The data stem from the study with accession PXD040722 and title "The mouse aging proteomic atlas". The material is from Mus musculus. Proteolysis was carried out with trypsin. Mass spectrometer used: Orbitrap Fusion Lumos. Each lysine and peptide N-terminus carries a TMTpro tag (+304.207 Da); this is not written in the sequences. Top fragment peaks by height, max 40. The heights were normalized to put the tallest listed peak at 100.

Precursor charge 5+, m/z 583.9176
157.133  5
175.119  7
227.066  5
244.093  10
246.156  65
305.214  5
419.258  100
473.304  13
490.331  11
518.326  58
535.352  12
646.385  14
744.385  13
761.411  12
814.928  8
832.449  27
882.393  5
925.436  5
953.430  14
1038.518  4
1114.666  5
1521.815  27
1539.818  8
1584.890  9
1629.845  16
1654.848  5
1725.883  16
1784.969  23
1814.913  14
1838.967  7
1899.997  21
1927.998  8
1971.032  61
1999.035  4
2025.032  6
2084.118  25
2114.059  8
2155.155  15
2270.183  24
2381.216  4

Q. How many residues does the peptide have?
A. Peptide length = 21 residues.

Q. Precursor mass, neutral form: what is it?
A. Computed: 2914.552 Da. Method: (m/z − 1.00728) × 5.

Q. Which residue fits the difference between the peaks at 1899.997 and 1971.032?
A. The residue mass of alanine (A) is 71.037, which matches the gap of 71.035.

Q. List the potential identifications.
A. NVQDAIADAEQRGEHALKDAR 0.99

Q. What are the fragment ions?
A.
ion	m/z
y1	175.119
y2	246.156
y7	1114.666
y11	1584.890
y13	1784.969
y14	1899.997
y15	1971.032
y16	2084.118
y17	2155.155
y18	2270.183
b1	419.258
b2	518.326
b3	646.385
b4	761.411
b5	832.449
y19-NH3	2381.216
b4-NH3	744.385
b13-H2O	1654.848
a2	490.331
int QD	244.093
whole tag	305.214

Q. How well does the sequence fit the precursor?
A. The error is +0.3 ppm, given a calculated m/z of 583.9174.

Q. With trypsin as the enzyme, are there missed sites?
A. 2 (after R12 and K18).